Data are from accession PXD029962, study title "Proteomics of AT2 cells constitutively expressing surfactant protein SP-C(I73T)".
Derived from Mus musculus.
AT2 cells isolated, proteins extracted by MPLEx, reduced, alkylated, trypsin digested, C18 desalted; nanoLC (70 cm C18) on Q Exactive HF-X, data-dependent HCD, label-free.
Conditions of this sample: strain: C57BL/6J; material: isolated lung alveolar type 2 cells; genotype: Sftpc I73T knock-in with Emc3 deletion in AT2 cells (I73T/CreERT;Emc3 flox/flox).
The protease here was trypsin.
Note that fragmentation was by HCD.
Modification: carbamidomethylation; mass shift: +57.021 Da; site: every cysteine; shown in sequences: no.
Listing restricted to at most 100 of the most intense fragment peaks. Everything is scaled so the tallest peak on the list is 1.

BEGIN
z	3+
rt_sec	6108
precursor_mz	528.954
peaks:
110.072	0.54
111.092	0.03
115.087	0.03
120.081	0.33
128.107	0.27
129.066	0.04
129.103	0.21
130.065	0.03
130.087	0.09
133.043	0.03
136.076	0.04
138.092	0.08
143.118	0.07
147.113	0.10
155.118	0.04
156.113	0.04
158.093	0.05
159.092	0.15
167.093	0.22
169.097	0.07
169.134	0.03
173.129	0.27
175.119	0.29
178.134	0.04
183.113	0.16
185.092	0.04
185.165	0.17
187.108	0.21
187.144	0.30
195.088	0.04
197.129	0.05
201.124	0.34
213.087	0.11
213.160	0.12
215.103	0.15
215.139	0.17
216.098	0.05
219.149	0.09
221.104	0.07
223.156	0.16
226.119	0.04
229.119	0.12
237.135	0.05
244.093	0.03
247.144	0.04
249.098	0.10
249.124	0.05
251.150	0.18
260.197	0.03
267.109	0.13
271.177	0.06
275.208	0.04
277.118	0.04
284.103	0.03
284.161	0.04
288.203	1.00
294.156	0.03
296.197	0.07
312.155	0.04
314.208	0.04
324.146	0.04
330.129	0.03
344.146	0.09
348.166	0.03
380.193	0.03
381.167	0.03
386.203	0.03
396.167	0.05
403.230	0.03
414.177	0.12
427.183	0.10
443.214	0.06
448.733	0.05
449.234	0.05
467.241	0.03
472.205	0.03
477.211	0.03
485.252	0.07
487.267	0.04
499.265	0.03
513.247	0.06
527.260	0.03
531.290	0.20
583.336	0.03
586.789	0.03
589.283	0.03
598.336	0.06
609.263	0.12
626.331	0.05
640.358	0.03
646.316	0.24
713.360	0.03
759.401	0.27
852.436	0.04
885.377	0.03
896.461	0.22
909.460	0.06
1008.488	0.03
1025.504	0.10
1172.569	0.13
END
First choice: VTLVFEHIDQDLR (almost certain)
Formula: C71H113N19O22; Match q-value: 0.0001; From protein: Cyclin-dependent kinase 4 (Cdk4, P30285); Location: 89-101; Measured neutral mass: 1583.840 Da; Order not fixed by the main ion series: V1-T2
Fragment assignments: 288.203 -> y2, 110.072 -> immonium H, 201.124 -> b2, 120.081 -> immonium F, 187.144 -> int. TL-28, 175.119 -> y1, 759.401 -> y6, 173.129 -> a2, 646.316 -> y5, 896.461 -> y7, 531.290 -> y4, 251.150 -> int. HI, 215.139 -> int. TL, 185.165 -> int. LV-28, 183.113 -> b2-18, 223.156 -> int. HI-28, 1172.569 -> y9, 267.109 -> int. EH, 229.119 -> int. ID, 414.177 -> int. FEH, 213.160 -> int. LV, 1025.504 -> y8, 249.098 -> int. EH-18, 219.149 -> int. VF-28, 296.197 -> b3-18, 271.177 -> y2-17, 513.247 -> int. VFEH, 197.129 -> int. TL-18, 158.093 -> y1-17, 249.124 -> int. FE-28, 449.234 -> y7(2+) 13C, 448.733 -> y7(2+), 216.098 -> int. DQ-28, 396.167 -> int. FEH-18, 247.144 -> int. VF, 277.118 -> int. FE, 314.208 -> b3, 244.093 -> int. DQ, 380.193 -> int. EHI, 586.789 -> y9(2+), 472.205 -> int. IDQD, 386.203 -> y3-17, 403.230 -> y3, 527.260 -> int. FEHI